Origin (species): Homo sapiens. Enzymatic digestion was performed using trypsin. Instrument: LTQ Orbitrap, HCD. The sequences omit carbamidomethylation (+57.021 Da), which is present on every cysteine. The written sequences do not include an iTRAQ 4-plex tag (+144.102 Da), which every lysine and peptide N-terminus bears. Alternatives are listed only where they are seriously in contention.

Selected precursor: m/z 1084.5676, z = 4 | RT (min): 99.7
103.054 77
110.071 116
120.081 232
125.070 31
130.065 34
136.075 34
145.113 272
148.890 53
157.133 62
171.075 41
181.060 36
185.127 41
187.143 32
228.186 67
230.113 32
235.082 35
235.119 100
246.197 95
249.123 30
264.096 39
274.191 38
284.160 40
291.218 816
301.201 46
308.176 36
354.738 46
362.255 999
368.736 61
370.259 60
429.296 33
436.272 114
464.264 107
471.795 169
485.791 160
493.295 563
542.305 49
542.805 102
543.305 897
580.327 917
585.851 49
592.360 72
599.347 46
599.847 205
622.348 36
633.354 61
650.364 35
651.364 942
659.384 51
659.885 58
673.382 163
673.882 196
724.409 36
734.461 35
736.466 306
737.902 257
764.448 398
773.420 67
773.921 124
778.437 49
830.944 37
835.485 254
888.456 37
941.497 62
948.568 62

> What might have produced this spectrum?
YGVKPHDIFEANDLFENTNHTQVQSTLLALASMAK, probability 0.99

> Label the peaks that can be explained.
291.218 (y1) | 362.255 (y2) | 493.295 (y3) | 580.327 (y4) | 651.364 (y5) | 764.448 (y6) | 835.485 (y7) | 948.568 (y8) | 308.176 (b1) | 464.264 (b3) | 736.466 (b4) | 368.736 (b4++) | 485.791 (b6++) | 543.305 (b7++) | 599.847 (b8++) | 673.382 (b9++) | 737.902 (b10++) | 773.420 (b11++) | 274.191 (y1-NH3) | 633.354 (y5-H2O) | 436.272 (a3) | 157.133 (int(LA-CO)) | 185.127 (int(LA)) | 230.113 (int(TQ)) | 235.119 (int(PH)) | 370.259 (int(KP)) | 429.296 (int(GVK)) | 622.348 (int(KPHD)) | 110.071 (imm(H)) | 120.081 (imm(F)) | 136.075 (imm(Y)) | 673.882 (b9++ isotope) | 773.921 (b11++ isotope)

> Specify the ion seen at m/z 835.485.
The ion at m/z 835.485 is y7, corresponding to the last 7 residues (ALASMAK), charge 1+.

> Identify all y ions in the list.
y1, y2, y3, y4, y5, y6, y7 and y8.

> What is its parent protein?
Calponin-1 (CNN1, P51911), residues 98 to 132.